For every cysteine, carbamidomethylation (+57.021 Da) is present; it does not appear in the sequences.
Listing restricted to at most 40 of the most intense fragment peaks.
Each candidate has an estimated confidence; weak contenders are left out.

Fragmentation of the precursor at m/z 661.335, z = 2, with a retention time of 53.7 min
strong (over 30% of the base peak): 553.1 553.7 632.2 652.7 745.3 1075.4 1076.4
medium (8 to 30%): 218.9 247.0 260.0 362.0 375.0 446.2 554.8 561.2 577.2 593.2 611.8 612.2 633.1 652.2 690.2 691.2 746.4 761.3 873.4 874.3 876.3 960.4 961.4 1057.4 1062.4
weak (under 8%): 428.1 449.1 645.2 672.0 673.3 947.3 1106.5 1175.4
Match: VFDSQIADADLK
Certainty: 99%
PTMs: none | Share of listed intensity explained: 69% | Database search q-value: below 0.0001
Fragment matches: 260.0 is y2, 375.0 is y3, 446.2 is y4, 561.2 is y5, 632.2 is y6, 745.3 is y7, 873.4 is y8, 960.4 is y9, 1075.4 is y10, 612.2 is y11^2, 247.0 is b2, 362.0 is b3, 449.1 is b4, 577.2 is b5, 690.2 is b6, 761.3 is b7, 876.3 is b8, 947.3 is b9, 1062.4 is b10, 1175.4 is b11, 1057.4 is y10-H2O, 673.3 is b6-NH3, 218.9 is a2, 652.2 is p-H2O^2, 633.1 is y6 M+1, 691.2 is b6 M+1, 746.4 is y7 M+1, 874.3 is y8 M+1, 961.4 is y9 M+1, 1076.4 is y10 M+1

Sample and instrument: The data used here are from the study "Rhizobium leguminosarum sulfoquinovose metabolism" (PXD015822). In terms of species, the sample is from Rhizobium cf. leguminosarum. Whole-cell lysates in SDS buffer, acetone precipitation, urea/thiourea resuspension, TCEP reduction, chloroacetamide alkylation, overnight trypsin digestion, C18 StageTip cleanup; label-free DDA on LTQ Orbitrap Elite. Sample details: material: whole cell lysate; treatment: sulfoquinovose. Digestion was done with trypsin. Acquired on LTQ Orbitrap Elite with CID. Expect fragment mass errors of up to 0.5 m/z.